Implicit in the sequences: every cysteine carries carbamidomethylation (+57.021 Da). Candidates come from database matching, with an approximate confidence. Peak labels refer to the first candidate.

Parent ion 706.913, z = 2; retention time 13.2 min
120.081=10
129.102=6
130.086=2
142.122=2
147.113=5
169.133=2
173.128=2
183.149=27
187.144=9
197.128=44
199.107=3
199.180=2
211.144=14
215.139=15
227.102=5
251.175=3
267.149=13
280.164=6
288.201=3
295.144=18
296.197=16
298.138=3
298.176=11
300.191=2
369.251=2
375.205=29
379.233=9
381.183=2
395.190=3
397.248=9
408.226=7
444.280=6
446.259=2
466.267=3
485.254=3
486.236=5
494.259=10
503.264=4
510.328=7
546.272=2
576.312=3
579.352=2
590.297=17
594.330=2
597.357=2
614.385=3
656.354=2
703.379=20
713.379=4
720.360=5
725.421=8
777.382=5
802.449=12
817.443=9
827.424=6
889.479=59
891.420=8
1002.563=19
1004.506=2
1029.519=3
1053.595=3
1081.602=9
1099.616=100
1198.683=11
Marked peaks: 129.102 (y1-H2O), 130.086 (y1-NH3), 147.113 (y1), 183.149 (int PL-CO), 187.144 (a2), 197.128 (b2-H2O), 211.144 (int PL), 215.139 (b2), 280.164 (int TVP-H2O), 296.197 (b3-H2O), 298.176 (int TVP), 300.191 (int LSV), 375.205 (y3), 485.254 (y4-H2O), 486.236 (y4-NH3), 503.264 (y4), 510.328 (int PLSVI), 590.297 (y5), 597.357 (int PLSVIS), 703.379 (y6), 802.449 (y7), 889.479 (y8), 1002.563 (y9), 1081.602 (y10-H2O), 1099.616 (y10), 1198.683 (y11)
Best hit: ITVPLSVISQPMK - high, 99%
PTMs: none
Chemical formula: C64H113N15O18S
Intensity explained: 71%
Bonds covered: 10 of 12
Measured neutral mass: 1411.811 Da

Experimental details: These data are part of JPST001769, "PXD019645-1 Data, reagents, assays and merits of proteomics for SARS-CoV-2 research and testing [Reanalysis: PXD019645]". Digestion protease: trypsin. The data come from Orbitrap Fusion Lumos.